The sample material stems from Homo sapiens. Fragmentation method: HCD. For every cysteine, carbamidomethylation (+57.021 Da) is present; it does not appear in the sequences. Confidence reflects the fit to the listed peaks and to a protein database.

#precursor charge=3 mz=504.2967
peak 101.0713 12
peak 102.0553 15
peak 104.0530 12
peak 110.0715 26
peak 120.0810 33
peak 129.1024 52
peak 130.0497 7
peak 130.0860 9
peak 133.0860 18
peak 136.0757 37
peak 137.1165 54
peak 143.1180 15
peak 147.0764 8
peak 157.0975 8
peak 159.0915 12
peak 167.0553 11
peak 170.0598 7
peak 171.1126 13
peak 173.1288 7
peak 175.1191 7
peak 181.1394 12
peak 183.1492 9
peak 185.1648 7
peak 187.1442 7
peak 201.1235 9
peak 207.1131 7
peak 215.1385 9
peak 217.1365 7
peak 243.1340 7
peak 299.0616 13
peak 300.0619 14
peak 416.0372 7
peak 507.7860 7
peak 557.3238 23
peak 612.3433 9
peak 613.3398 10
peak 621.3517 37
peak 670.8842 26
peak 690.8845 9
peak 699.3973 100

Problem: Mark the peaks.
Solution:
101.0713 → immonium Q
102.0553 → immonium E
130.0497 → y1-NH3+
143.1180 → a2+
147.0764 → y1+
171.1126 → b2+
507.7860 → y8++
557.3238 → y9++
612.3433 → y10-H2O++
621.3517 → y10++
670.8842 → y11++
690.8845 → y12-NH3++
699.3973 → y12++

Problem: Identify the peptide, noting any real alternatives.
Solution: LGVQVREELLRAQ
P(correct): 0.99

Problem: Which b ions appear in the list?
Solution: b2.